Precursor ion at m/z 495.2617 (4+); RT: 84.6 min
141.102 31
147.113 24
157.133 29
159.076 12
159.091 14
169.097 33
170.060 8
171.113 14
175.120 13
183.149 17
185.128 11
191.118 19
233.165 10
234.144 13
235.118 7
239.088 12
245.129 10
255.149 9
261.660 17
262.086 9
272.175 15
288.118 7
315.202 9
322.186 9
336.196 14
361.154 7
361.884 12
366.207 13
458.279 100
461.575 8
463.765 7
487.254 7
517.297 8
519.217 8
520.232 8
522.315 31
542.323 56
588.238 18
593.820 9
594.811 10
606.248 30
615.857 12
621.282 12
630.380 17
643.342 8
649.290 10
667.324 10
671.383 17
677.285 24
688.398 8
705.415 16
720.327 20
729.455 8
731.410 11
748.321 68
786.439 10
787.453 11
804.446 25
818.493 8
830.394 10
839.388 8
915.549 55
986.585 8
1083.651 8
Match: C[+45.9877]RVNSAAFPAPIEKTISK
Chance of being right: 99%
Monoisotopic mass: 1977.0176 Da | Precursor mass error: +0.1 ppm | Share of listed intensity explained: 52% | Backbone bonds with an ion: 11 of 17
Fragment matches: 141.102 [PA-CO internal], 147.113 [y1], 159.076 [SA internal], 169.097 [PA internal], 234.144 [y2], 245.129 [FP internal], 361.884 [y10 3+], 458.279 [y8 2+], 519.217 [b4], 542.323 [y10 2+], 588.238 [b5-H2O], 606.248 [b5], 615.857 [y11 2+], 649.290 [a6], 677.285 [b6], 705.415 [y6], 720.327 [a7], 748.321 [b7], 818.493 [y7], 915.549 [y8], 986.585 [y9]

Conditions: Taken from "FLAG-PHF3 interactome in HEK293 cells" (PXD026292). Species: Homo sapiens. Conditions of this sample: strain: HEK293T; material: cells (anti-FLAG immunoprecipitate); time: 48 h after transfection. Cleavage enzyme: trypsin. MS/MS on Q Exactive, fragmentation by HCD.